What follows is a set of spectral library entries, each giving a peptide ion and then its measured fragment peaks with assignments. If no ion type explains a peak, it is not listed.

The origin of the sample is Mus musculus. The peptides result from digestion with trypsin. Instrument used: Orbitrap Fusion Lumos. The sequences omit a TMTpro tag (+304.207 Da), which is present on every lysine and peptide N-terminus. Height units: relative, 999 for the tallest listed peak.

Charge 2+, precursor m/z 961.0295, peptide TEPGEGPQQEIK
226.118 73 internal PQ
305.214 182 whole tag
406.261 407 b_1
411.197 73 internal GPQQ
451.319 868 y_1
507.309 225 a_2
517.293 140 b_2-18
535.304 913 b_2
564.403 456 y_2
566.254 109 internal PGEGPQ
675.438 74 y_3-18
689.377 109 b_4
693.444 250 y_3
804.481 94 y_4-17
818.419 463 b_5
821.501 168 y_4
875.439 292 b_6
1046.612 220 y_6
1100.549 131 b_8
1103.634 436 y_7
1228.617 162 b_9
1357.656 319 b_10
1386.751 999 y_10
1470.738 217 b_11
Assignment confidence: confident

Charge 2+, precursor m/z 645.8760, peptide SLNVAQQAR
158.092 233 y_1-17
175.119 856 y_1
305.214 502 whole tag
357.186 99 y_3-17
374.214 121 y_3
392.246 346 b_1
502.273 119 y_4
505.331 258 b_2
573.309 276 y_5
619.373 999 b_3
672.377 137 y_6
690.445 119 a_4
718.441 578 b_4
769.394 209 y_7-17
786.420 243 y_7
789.479 651 b_5
899.505 385 y_8
917.534 286 b_6
1045.595 124 b_7
Assignment confidence: confident

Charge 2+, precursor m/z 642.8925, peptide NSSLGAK
305.213 729 whole tag
419.256 649 b_1
451.319 784 y_1
506.288 357 b_2
522.354 247 y_2
565.327 173 a_3
579.377 999 y_3
593.319 537 b_3
634.382 258 prec-17^2
678.411 252 a_4
692.460 321 y_4
706.403 747 b_4
763.423 587 b_5
779.494 278 y_5
834.461 408 b_6
866.523 484 y_6
Assignment confidence: confident

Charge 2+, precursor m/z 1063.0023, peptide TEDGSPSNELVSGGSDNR
158.092 95 y_1-17
175.119 847 y_1
272.135 173 y_2-17
289.162 999 y_2
305.214 323 whole tag
406.262 153 b_1
650.332 347 b_3
692.297 188 y_7
707.353 122 b_4
766.390 144 a_5
791.365 102 y_8
794.386 307 b_5
904.451 138 y_9
1221.559 96 b_9
1331.623 225 y_13
1475.673 351 y_15
Assignment confidence: confident

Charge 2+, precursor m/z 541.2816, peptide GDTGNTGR
112.087 72 immonium R-17
158.092 102 y_1-17
175.119 258 y_1
215.114 45 y_2-17
232.140 47 y_2
273.118 33 internal TGN
305.214 38 whole tag
316.161 70 y_3-17
333.189 49 y_3
430.204 62 y_4-17
477.263 326 b_2
504.252 51 y_5
578.310 65 b_3
588.276 50 y_6-17
605.300 999 y_6
635.332 101 b_4
720.325 38 y_7
721.380 25 a_5
749.375 170 b_5
832.411 24 b_6-18
850.421 38 b_6
Assignment confidence: confident